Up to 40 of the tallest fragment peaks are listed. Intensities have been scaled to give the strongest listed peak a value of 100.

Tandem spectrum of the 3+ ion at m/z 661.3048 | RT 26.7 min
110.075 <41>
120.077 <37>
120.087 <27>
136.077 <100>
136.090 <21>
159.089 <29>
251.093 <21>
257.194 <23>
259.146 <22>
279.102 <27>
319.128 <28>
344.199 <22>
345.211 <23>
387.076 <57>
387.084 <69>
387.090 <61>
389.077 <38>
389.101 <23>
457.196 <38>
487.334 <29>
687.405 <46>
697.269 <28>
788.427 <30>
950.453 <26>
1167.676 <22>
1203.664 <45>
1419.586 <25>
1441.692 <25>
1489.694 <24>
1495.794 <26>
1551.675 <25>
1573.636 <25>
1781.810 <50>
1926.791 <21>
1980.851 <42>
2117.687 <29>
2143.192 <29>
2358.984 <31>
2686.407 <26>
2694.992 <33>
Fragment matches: 487.33 y4, 788.43 y6 +WD, 279.10 b2 +YD, 251.09 a2, 136.08 immonium Y, 159.09 immonium W
Sequence: YDTRNWNDEWDNLIK
Estimated probability: 0.60
Lower-ranked matches: something unlisted - 0.40
Observed mass: 1980.893 Da

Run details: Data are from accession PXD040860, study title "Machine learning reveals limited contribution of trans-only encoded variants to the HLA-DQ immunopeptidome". Sample source (organism): Homo sapiens. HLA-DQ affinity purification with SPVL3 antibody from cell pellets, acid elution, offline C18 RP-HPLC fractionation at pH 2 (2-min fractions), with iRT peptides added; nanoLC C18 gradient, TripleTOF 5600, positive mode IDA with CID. Sample details: run type: fraction series; strain: IHW09004; material: HLA-homozygous B lymphoblastoid cells; medium: RPMI with 15% fetal bovine serum and sodium pyruvate; extract: HLA-DQ-bound peptides (SPVL3 antibody affinity eluate); fraction: RP-HPLC fraction 24. The workflow contained no protease digestion step. Measurements were performed with TripleTOF 5600 as the instrument.